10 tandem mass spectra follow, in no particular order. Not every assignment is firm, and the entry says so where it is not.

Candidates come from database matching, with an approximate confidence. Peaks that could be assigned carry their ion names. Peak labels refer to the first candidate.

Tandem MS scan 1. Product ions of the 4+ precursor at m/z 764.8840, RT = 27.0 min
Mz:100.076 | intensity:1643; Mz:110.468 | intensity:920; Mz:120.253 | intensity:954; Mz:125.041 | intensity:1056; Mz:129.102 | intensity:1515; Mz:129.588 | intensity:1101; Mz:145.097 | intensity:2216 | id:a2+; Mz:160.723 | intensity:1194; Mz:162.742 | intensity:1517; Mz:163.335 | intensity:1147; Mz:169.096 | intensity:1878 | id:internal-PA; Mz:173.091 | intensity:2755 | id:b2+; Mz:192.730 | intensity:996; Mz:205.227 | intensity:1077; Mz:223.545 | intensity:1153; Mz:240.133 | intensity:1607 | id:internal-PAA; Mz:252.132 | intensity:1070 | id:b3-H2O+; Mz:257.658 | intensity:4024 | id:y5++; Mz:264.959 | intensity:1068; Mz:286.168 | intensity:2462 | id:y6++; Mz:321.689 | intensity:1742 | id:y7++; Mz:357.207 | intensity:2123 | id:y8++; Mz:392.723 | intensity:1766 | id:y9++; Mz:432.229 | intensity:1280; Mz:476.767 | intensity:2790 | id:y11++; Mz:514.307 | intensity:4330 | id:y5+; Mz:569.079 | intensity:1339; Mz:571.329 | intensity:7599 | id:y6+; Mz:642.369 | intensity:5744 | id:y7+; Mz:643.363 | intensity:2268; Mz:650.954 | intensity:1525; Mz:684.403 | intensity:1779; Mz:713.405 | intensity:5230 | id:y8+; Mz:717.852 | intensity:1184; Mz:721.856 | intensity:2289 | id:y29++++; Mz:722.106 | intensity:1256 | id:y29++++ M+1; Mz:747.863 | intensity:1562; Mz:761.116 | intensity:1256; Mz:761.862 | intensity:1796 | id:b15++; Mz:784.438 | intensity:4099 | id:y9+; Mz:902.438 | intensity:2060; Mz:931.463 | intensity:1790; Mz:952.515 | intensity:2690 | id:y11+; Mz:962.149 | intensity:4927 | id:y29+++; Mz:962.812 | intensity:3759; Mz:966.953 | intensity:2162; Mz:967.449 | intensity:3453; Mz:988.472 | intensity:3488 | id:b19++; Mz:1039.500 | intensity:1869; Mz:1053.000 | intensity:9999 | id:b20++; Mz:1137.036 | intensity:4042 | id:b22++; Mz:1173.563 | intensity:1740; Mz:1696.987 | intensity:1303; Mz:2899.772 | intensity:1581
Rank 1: ATPARPGEAEDAAERPLQDEPAAAAGPGKGR, good, 90%
Bond coverage: 9 of 30
From protein: Zinc finger CCHC domain-containing protein 3 (ZCCHC3, Q9NUD5)
Order not shown by the fragments: A1-T2, P3-R15, P16-D19, P21-A22, P27-R31

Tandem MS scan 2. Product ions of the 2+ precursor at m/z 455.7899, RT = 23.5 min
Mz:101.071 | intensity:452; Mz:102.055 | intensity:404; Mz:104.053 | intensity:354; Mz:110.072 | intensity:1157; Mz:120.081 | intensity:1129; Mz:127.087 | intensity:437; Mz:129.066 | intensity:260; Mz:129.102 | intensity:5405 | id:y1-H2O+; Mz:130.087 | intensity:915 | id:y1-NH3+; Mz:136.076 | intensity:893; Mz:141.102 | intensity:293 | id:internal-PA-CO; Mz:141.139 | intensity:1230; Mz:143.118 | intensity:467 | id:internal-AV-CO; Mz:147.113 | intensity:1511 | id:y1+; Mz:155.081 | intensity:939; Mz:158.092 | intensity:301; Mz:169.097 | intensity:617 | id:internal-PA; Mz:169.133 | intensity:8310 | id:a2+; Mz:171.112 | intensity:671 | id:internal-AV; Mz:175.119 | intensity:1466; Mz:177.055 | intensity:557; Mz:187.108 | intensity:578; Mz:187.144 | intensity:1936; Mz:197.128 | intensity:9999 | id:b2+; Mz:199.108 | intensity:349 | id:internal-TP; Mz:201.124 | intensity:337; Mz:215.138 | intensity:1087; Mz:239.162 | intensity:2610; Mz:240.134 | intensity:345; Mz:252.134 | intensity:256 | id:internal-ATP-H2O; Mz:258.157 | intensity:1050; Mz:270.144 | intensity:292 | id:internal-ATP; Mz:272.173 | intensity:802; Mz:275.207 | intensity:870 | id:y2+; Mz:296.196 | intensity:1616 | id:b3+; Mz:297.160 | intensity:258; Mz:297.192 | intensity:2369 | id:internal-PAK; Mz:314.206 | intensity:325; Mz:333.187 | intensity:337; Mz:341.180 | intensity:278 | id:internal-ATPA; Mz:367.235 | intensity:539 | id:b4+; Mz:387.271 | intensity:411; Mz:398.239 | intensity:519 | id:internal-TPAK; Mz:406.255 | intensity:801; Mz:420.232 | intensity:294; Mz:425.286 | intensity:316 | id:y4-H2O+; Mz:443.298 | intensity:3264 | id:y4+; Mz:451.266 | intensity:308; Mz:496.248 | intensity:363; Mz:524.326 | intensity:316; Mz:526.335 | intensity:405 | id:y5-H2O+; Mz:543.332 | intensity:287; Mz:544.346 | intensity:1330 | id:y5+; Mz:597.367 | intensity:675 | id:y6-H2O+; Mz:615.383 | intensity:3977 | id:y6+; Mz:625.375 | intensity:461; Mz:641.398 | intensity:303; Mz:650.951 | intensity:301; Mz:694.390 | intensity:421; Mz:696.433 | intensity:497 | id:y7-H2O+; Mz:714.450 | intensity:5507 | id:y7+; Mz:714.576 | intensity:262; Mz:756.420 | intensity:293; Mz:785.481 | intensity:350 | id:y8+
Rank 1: (+26.02)-VAVATPAKK, good, 85%
Bond coverage: 7 of 8
From protein: Nucleolin (NCL, P19338)
Order not shown by the fragments: P6-A7

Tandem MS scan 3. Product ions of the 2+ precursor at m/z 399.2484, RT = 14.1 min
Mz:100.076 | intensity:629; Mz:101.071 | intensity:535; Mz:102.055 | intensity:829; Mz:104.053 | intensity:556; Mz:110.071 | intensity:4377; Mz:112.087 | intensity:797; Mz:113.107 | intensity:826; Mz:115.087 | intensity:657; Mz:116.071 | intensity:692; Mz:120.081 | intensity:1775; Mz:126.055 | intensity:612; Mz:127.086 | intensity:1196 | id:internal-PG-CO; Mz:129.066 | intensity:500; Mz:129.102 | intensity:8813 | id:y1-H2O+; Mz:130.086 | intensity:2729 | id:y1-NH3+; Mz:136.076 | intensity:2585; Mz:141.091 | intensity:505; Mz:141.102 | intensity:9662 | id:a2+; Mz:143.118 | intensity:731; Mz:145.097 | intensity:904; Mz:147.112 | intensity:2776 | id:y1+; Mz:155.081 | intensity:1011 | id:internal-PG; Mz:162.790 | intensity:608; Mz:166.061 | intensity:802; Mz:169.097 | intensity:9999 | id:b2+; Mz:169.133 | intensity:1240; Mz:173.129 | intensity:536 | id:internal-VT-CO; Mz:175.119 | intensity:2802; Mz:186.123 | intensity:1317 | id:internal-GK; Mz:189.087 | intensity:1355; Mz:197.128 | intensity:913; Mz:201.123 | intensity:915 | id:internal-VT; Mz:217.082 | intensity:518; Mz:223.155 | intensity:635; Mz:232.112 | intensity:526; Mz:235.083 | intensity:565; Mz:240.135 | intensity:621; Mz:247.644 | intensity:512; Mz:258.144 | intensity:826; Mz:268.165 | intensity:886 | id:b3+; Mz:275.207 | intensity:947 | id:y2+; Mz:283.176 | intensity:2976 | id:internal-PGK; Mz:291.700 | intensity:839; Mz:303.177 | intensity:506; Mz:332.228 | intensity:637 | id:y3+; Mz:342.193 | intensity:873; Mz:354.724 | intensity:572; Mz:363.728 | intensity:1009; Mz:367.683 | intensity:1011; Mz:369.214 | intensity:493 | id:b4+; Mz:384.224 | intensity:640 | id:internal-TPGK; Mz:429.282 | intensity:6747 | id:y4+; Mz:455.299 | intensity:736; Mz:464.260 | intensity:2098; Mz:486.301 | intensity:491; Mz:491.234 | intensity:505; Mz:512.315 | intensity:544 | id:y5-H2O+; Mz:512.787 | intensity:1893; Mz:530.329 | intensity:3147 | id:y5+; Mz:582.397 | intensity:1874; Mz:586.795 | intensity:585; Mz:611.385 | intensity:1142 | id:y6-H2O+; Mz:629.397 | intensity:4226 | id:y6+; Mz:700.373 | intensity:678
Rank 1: (+26.02)-AAVTPGKK, fair, 75%

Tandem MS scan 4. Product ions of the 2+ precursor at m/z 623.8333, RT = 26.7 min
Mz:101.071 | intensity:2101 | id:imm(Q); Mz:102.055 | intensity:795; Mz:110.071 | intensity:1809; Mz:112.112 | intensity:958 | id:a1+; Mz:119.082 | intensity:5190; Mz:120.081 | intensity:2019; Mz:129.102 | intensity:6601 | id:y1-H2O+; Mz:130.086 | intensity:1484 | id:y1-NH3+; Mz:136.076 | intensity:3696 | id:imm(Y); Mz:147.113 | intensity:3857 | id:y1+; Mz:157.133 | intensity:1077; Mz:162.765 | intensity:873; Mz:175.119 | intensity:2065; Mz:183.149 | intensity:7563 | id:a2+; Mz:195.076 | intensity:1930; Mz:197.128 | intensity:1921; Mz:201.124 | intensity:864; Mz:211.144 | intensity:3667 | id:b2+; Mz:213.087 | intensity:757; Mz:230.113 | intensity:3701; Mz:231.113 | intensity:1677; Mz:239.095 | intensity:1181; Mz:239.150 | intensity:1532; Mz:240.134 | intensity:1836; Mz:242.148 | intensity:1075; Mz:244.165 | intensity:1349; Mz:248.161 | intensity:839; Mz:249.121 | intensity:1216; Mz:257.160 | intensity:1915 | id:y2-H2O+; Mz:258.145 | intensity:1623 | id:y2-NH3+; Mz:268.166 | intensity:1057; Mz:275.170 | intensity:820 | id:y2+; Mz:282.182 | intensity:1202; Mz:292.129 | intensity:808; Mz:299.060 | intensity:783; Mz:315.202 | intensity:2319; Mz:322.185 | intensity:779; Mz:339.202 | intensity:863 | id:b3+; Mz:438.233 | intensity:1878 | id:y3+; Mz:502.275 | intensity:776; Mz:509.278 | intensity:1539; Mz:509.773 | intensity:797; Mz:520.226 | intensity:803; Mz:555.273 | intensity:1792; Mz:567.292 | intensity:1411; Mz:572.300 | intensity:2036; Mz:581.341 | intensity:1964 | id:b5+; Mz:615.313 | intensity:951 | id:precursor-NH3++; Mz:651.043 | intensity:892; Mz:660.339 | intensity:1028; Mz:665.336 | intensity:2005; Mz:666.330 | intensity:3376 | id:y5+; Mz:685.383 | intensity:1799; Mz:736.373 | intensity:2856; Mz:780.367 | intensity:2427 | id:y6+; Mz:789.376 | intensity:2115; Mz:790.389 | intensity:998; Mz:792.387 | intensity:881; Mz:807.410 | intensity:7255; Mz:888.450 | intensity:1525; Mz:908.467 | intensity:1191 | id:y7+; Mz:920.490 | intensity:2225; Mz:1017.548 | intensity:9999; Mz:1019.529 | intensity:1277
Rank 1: (+26.02)-LAQKNPMYQK, tentative, 60%

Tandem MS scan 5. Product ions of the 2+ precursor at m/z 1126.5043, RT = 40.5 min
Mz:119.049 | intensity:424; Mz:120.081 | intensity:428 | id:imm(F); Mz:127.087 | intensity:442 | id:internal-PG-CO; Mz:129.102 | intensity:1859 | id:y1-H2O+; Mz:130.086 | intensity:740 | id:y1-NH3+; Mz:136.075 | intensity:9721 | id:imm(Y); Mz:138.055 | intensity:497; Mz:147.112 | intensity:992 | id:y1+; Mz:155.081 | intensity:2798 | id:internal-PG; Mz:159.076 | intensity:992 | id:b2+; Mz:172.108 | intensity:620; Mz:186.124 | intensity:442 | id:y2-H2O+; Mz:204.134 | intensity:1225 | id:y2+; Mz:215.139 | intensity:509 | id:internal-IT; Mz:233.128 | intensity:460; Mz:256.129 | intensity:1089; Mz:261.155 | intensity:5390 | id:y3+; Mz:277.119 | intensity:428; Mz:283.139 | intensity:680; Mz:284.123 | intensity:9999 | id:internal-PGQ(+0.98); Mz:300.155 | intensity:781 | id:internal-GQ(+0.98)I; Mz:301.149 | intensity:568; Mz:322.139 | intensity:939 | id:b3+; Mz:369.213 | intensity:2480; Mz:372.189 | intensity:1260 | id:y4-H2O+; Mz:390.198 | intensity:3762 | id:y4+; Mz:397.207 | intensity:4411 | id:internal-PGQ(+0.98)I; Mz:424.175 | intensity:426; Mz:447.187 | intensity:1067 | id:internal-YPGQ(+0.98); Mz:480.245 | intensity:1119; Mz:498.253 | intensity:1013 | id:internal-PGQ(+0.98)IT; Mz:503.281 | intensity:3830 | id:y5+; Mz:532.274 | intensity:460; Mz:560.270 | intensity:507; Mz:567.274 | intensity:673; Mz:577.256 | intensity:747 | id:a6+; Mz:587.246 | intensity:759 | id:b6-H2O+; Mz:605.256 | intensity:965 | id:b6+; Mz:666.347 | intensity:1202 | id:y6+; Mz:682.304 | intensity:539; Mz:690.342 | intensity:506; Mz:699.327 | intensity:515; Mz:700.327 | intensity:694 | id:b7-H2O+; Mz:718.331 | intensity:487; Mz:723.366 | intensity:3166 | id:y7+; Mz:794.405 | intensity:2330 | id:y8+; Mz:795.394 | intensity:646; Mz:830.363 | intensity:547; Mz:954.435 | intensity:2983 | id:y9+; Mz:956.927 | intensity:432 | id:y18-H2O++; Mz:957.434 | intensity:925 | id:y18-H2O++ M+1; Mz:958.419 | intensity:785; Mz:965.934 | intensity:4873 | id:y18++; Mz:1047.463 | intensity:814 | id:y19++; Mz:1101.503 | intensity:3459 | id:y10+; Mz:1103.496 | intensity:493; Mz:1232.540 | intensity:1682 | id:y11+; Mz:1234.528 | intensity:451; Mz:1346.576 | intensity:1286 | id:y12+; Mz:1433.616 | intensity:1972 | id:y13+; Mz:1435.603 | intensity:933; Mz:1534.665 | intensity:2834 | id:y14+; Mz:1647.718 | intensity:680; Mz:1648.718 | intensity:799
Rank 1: SAYPGQ(+0.98)ITSNMFC(+57.02)AGYLEGGK, good, 95%
Bond coverage: 17 of 20
From protein: Serine protease 1 (PRSS1, P00760)
Order not shown by the fragments: S1-A2, P4-Q6

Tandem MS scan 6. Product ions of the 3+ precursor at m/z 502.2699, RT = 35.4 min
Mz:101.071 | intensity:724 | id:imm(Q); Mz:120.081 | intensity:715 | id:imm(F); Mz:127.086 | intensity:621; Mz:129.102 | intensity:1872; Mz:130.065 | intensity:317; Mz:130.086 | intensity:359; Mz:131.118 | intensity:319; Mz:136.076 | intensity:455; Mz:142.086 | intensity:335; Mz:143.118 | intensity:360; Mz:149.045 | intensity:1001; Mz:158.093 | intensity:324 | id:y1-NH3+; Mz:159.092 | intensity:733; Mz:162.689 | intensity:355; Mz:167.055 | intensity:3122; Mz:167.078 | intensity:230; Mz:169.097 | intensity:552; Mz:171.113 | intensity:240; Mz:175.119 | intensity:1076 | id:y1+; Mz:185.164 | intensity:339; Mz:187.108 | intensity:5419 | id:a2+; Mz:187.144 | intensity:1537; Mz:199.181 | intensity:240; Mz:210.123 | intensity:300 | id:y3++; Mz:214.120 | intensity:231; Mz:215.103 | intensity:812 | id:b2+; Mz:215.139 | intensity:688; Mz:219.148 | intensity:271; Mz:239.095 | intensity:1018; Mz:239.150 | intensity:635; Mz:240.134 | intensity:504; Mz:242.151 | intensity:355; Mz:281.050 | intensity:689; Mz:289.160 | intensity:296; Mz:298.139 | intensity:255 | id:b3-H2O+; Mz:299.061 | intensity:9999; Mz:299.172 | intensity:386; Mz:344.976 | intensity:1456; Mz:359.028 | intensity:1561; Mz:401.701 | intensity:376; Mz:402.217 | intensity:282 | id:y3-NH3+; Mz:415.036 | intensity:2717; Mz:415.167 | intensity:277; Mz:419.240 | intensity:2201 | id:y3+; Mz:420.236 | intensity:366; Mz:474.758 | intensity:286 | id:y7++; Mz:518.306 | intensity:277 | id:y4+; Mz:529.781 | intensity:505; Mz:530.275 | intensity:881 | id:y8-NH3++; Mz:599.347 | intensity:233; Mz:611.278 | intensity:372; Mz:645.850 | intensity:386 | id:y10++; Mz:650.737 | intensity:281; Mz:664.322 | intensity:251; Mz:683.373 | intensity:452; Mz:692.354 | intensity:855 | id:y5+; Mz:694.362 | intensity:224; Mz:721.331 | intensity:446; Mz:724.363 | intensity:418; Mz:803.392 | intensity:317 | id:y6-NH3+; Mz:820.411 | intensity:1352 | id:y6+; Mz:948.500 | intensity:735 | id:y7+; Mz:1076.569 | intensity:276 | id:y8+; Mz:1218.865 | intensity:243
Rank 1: DVTLQKQC(+71.04)VPFR, good, 90%
Bond coverage: 8 of 11
From protein: Large ribosomal subunit protein uL22 (RPL17, P18621)
Order not shown by the fragments: D1-V2, T3-L4, P10-F11

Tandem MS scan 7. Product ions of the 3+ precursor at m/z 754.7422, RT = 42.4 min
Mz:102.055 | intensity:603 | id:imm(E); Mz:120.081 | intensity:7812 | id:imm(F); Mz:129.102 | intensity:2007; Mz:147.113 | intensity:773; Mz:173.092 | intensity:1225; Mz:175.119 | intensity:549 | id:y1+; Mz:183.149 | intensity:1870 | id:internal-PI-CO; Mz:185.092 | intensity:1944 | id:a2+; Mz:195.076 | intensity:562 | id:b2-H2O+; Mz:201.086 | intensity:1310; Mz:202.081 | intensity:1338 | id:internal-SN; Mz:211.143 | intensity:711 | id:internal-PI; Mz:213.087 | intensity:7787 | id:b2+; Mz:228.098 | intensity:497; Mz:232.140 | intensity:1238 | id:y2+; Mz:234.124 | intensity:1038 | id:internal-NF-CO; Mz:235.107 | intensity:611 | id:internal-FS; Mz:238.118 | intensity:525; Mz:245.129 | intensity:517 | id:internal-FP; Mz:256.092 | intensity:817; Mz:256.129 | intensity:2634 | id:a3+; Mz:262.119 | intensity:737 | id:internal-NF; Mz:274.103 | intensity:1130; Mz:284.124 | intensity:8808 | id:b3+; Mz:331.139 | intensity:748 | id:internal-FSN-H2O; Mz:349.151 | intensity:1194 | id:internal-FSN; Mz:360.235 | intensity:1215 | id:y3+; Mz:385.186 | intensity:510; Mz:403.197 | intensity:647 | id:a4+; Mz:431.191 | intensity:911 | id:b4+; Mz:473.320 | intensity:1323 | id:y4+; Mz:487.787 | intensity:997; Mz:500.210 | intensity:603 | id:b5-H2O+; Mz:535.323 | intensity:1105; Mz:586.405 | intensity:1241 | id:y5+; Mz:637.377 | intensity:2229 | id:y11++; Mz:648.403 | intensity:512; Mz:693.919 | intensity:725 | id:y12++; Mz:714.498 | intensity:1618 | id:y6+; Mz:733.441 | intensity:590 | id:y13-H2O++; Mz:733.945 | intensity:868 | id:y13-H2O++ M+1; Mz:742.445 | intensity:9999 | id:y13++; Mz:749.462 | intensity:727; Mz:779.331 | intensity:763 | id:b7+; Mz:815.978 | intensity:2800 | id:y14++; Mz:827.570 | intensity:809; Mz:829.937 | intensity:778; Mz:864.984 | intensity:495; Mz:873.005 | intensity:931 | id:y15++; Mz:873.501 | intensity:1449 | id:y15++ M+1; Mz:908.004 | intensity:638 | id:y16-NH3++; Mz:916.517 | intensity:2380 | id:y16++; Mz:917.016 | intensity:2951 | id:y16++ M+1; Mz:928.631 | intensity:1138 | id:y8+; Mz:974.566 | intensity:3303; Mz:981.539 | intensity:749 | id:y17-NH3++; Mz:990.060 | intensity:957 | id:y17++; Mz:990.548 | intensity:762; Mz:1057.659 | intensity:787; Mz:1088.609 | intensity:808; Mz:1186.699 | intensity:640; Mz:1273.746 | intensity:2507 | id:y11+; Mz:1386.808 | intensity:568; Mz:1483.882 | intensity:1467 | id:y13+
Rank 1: (+26.02)-EGAFSNFPISEETIKLLKGR, good, 90%
Bond coverage: 15 of 19
Order not shown by the fragments: E1-G2, S10-E12, T13-I14

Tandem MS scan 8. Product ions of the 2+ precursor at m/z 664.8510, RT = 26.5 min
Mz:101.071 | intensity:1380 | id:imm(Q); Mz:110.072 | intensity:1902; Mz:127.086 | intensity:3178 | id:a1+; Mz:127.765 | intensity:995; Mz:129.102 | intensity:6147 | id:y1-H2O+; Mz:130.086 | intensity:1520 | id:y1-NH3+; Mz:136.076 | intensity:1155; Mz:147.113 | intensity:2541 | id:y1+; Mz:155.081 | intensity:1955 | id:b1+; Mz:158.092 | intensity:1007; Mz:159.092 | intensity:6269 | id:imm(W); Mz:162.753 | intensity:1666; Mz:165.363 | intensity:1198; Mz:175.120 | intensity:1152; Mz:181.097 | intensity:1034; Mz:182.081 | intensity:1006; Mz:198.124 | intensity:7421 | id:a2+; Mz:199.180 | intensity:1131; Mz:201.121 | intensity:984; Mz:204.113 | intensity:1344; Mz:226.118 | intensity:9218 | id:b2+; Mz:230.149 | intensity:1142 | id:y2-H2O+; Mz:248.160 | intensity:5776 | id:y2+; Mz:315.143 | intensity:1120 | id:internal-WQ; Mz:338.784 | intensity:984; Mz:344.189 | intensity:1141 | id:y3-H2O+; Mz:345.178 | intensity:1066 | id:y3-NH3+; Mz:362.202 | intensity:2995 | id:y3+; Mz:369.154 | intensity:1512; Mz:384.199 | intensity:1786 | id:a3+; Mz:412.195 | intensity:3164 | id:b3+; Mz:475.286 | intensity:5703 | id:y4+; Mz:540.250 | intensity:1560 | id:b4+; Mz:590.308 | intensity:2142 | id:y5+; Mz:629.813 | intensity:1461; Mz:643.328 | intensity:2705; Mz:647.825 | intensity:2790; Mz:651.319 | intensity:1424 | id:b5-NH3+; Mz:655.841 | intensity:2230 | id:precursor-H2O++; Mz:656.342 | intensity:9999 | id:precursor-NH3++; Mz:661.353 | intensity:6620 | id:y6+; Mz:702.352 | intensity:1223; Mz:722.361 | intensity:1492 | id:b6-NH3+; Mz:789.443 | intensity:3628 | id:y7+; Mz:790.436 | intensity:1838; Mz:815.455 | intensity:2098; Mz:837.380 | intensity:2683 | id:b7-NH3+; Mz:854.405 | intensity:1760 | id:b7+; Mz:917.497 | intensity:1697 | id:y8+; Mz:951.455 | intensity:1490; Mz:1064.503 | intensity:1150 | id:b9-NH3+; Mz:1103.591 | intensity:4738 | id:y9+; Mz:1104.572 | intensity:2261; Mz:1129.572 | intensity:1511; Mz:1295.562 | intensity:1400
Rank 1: (+26.02)-QAWQKADINTK, good, 90%
Bond coverage: 10 of 10
From protein: Large ribosomal subunit protein eL14 (RPL14, P50914)
Order not shown by the fragments: none

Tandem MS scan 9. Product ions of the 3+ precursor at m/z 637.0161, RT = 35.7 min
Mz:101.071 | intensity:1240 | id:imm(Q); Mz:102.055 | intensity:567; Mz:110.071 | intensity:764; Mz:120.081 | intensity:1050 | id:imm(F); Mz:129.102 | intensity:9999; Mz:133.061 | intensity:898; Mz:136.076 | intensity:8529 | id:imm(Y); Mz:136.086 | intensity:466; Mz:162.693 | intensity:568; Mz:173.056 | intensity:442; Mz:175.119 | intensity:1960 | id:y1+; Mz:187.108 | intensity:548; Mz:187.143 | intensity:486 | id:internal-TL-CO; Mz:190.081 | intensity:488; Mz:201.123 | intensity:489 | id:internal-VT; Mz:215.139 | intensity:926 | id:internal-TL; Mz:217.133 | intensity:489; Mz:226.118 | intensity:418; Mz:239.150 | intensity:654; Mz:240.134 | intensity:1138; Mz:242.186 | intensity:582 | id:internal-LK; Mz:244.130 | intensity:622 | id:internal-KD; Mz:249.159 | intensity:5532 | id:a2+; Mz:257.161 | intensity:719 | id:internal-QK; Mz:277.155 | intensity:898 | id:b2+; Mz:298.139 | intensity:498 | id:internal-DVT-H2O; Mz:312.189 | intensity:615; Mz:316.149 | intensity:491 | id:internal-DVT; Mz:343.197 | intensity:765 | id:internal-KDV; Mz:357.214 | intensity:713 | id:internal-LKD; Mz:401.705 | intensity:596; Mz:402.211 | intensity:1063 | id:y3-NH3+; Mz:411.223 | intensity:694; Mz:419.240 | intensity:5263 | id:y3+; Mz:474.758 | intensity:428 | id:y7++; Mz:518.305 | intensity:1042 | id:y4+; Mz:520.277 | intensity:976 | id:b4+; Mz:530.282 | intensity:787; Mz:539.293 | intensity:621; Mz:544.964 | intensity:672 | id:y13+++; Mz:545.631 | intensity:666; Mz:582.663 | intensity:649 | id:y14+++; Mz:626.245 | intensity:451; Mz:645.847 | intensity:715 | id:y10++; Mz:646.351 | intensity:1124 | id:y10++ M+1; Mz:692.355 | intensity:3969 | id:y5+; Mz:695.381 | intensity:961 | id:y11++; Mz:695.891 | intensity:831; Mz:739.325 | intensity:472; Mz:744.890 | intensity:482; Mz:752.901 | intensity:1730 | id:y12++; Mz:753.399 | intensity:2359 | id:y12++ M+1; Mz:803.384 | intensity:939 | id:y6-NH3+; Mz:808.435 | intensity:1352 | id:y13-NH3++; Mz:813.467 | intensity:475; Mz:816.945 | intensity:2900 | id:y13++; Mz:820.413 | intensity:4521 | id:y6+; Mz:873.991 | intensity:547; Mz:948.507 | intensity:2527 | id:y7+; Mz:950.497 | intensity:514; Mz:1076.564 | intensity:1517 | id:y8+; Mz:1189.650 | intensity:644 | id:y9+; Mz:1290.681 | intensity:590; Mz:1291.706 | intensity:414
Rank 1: YLKDVTLQKQC(+71.04)VPFR, good, 90%
Bond coverage: 13 of 14
From protein: Large ribosomal subunit protein uL22 (RPL17, P18621)
Order not shown by the fragments: P13-F14

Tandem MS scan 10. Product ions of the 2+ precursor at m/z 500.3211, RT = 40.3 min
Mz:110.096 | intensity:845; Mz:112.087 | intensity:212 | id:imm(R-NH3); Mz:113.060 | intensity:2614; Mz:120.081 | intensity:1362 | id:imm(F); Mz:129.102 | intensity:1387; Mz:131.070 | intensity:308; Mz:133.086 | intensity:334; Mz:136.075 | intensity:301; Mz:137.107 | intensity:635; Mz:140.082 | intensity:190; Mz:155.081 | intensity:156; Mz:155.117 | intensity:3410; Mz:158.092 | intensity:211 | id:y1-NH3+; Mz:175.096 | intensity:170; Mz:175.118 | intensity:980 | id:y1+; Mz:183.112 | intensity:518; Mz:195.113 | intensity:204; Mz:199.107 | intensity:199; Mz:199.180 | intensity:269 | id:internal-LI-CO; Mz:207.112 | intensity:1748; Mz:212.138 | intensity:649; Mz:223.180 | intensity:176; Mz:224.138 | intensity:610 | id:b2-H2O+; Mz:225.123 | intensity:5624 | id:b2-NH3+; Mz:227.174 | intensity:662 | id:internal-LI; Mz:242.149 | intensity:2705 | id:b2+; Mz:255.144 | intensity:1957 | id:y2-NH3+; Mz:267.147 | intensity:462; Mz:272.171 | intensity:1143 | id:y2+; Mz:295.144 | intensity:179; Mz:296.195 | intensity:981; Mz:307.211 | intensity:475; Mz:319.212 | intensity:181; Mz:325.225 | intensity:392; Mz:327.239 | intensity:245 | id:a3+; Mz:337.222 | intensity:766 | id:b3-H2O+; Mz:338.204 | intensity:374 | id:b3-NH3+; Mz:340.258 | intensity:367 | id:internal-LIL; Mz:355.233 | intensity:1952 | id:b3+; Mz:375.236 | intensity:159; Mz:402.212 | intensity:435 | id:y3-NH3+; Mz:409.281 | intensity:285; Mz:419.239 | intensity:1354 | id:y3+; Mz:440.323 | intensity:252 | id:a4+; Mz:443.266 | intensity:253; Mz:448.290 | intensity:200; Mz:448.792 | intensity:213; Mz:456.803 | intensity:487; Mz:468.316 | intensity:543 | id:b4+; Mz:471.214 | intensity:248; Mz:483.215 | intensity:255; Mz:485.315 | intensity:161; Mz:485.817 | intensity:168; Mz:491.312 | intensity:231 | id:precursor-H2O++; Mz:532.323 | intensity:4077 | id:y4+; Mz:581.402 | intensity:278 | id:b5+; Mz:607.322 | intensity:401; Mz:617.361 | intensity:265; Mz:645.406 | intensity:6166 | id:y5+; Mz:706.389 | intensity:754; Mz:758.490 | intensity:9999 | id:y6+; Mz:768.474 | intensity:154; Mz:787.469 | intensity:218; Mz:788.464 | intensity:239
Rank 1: (+26.02)-SKLILFPR, fair, 80%

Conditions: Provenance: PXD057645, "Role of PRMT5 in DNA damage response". Species of origin: Homo sapiens. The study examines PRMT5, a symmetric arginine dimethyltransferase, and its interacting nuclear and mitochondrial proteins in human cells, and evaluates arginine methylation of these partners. Sample details: treatment: untreated. Digest: trypsin. Spectra were recorded on Orbitrap Exploris 240 using HCD fragmentation.